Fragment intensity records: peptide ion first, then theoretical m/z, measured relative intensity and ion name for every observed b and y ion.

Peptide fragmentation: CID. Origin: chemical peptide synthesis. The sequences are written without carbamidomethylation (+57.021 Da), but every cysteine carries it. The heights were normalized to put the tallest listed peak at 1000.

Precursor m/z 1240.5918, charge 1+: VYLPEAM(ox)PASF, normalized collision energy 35
(421.208, 60) "y4+";
(568.244, 90) "y5+";
(639.281, 30) "y6+";
(673.356, 30) "b6+";
(820.391, 700) "b7+";
(865.376, 1000) "y8+";
(917.444, 20) "b8+";
(978.460, 330) "y9+";
(988.481, 140) "b9+";
(1075.513, 250) "b10+"

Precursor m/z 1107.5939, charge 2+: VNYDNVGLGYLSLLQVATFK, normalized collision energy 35
(395.229, 40) "y3+";
(466.266, 200) "y4+";
(492.209, 60) "b4+";
(560.342, 10) "y10++";
(565.334, 130) "y5+";
(606.252, 190) "b5+";
(670.385, 40) "y12++";
(693.393, 240) "y6+";
(705.320, 140) "b6+";
(762.342, 60) "b7+";
(806.477, 270) "y7+";
(875.426, 230) "b8+";
(919.561, 290) "y8+";
(932.447, 100) "b9+";
(1006.593, 730) "y9+";
(1058.060, 220) "y19++";
(1095.510, 130) "b10+";
(1119.677, 380) "y10+";
(1208.595, 200) "b11+";
(1282.741, 230) "y11+";
(1295.627, 50) "b12+";
(1339.762, 1000) "y12+";
(1408.711, 90) "b13+";
(1452.846, 160) "y13+";
(1509.868, 870) "y14+";
(1521.795, 160) "b14+";
(1608.936, 210) "y15+";
(1649.853, 100) "b15+";
(1722.979, 70) "y16+";
(1748.922, 100) "b16+";
(1819.959, 10) "b17+";
(1838.006, 50) "y17+"

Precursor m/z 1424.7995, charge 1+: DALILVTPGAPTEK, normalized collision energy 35
(413.239, 10) "b4+";
(474.256, 130) "y4+";
(526.324, 40) "b5+";
(545.293, 30) "y5+";
(602.314, 60) "y6+";
(625.392, 40) "b6+";
(699.367, 1000) "y7+";
(726.440, 60) "b7+";
(800.415, 430) "y8+";
(880.514, 10) "b9+";
(899.483, 110) "y9+";
(951.551, 70) "b10+";
(1012.567, 130) "y10+";
(1125.651, 50) "y11+";
(1238.735, 30) "y12+";
(1278.694, 20) "b13+";
(1309.773, 190) "y13+"

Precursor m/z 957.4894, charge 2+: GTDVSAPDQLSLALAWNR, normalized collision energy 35
(289.162, 20) "y2+";
(460.204, 20) "b5+";
(475.241, 120) "y3+";
(531.241, 90) "b6+";
(546.278, 220) "y4+";
(659.362, 160) "y5+";
(692.373, 60) "y12++";
(727.891, 70) "y13++";
(730.399, 170) "y6+";
(771.407, 50) "y14++";
(820.941, 40) "y15++";
(843.484, 70) "y7+";
(871.379, 20) "b9+";
(878.455, 30) "y16++";
(930.516, 200) "y8+";
(984.463, 40) "b10+";
(1043.600, 80) "y9+";
(1071.495, 20) "b11+";
(1171.658, 50) "y10+";
(1184.579, 60) "b12+";
(1255.616, 60) "b13+";
(1286.685, 20) "y11+";
(1368.701, 110) "b14+";
(1383.738, 1000) "y12+";
(1439.738, 80) "b15+";
(1454.775, 140) "y13+";
(1541.807, 160) "y14+";
(1625.817, 50) "b16+";
(1739.860, 20) "b17+"

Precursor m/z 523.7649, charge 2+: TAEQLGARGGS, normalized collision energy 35
(173.092, 70) "b2+";
(220.093, 20) "y3+";
(302.135, 90) "b3+";
(309.172, 20) "y7++";
(373.201, 30) "y8++";
(376.194, 280) "y4+";
(414.222, 90) "b8++";
(430.193, 150) "b4+";
(437.723, 220) "y9++";
(442.733, 70) "b9++";
(447.231, 170) "y5+";
(471.244, 320) "b10++";
(473.241, 40) "y10++";
(504.252, 1000) "y6+";
(543.277, 340) "b5+";
(600.299, 80) "b6+";
(617.337, 380) "y7+";
(671.336, 100) "b7+";
(745.395, 230) "y8+";
(827.437, 210) "b8+";
(874.438, 170) "y9+";
(884.458, 20) "b9+";
(941.480, 20) "b10+"

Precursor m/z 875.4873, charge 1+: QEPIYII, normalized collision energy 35
(355.161, 20) "b3+";
(408.249, 30) "y3+";
(468.245, 80) "b4+";
(521.333, 10) "y4+";
(618.386, 670) "y5+";
(631.309, 330) "b5+";
(744.393, 1000) "b6+";
(747.429, 10) "y6+"

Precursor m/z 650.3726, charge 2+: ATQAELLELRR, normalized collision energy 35
(301.151, 121) "b3+";
(331.220, 69) "y2+";
(343.719, 69) "y5++";
(372.188, 172) "b4+";
(400.261, 655) "y6++";
(444.304, 586) "y3+";
(464.782, 138) "y7++";
(500.301, 207) "y8++";
(501.230, 190) "b5+";
(563.317, 69) "b10++";
(564.330, 190) "y9++";
(573.347, 190) "y4+";
(614.314, 345) "b6+";
(686.431, 190) "y5+";
(727.398, 121) "b7+";
(799.515, 362) "y6+";
(856.441, 138) "b8+";
(928.557, 103) "y7+";
(969.525, 34) "b9+";
(999.595, 121) "y8+";
(1125.626, 1000) "b10+";
(1127.653, 69) "y9+"

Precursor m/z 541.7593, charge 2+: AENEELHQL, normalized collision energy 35
(201.087, 300) "b2+";
(255.655, 10) "y4++";
(260.160, 60) "y2+";
(315.130, 80) "b3+";
(320.177, 40) "y5++";
(384.698, 70) "y6++";
(397.219, 810) "y3+";
(412.183, 30) "b7++";
(441.719, 500) "y7++";
(444.173, 210) "b4+";
(476.212, 280) "b8++";
(506.241, 150) "y8++";
(510.303, 600) "y4+";
(573.215, 180) "b5+";
(639.346, 520) "y5+";
(686.299, 300) "b6+";
(768.389, 240) "y6+";
(823.358, 110) "b7+";
(882.432, 1000) "y7+";
(951.417, 40) "b8+"

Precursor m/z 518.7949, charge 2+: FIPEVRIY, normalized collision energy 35
(182.081, 20) "y1+";
(261.160, 110) "b2+";
(388.719, 1000) "y6++";
(428.258, 10) "b7++";
(776.430, 350) "y6+";
(855.509, 20) "b7+"

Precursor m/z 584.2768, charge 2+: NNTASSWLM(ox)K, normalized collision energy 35
(229.093, 60) "b2+";
(294.148, 20) "y2+";
(330.141, 50) "b3+";
(384.191, 10) "y6++";
(401.178, 20) "b4+";
(407.232, 40) "y3+";
(470.234, 20) "y8++";
(488.210, 30) "b5+";
(527.255, 20) "y9++";
(575.242, 1000) "b6+";
(593.312, 30) "y4+";
(680.344, 40) "y5+";
(767.376, 150) "y6+";
(838.413, 190) "y7+";
(874.405, 10) "b8+";
(939.460, 90) "y8+";
(1021.441, 40) "b9+"